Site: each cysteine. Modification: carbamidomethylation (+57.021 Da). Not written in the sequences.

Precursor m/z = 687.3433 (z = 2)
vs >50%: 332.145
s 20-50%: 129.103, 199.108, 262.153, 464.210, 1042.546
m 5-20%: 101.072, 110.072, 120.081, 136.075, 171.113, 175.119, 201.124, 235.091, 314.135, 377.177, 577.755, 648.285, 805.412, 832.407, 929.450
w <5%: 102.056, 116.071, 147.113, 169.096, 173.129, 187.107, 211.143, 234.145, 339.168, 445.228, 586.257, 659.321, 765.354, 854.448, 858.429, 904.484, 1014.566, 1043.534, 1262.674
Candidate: TSDSKEPIAIPTD
Estimated probability: 0.90
Chemical formula: C58H96N14O24; Calculated mass: 1372.6722 Da; Error: -0.1 ppm; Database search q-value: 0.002; Measured neutral mass: 1372.672 Da; Specificity: one end was not made by the enzyme
Matched peaks: 102.06 -> Imm-E | 235.09 -> y2 | 314.14 -> y3-H2O | 332.15 -> y3 | 445.23 -> y4 | 648.29 -> b6 | 858.43 -> b8 | 929.45 -> b9 | 1042.55 -> b10

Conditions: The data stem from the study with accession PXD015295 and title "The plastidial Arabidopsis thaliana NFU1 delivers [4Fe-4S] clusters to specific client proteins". The sample material stems from Arabidopsis thaliana. Recorded for this sample: material: seedlings; time: 14 days; extract: anti-GFP co-immunoprecipitate. Proteolytic enzyme: trypsin. Mass spectrometer: Q Exactive. The software merged each recognised isotope cluster into one peak at charge 1.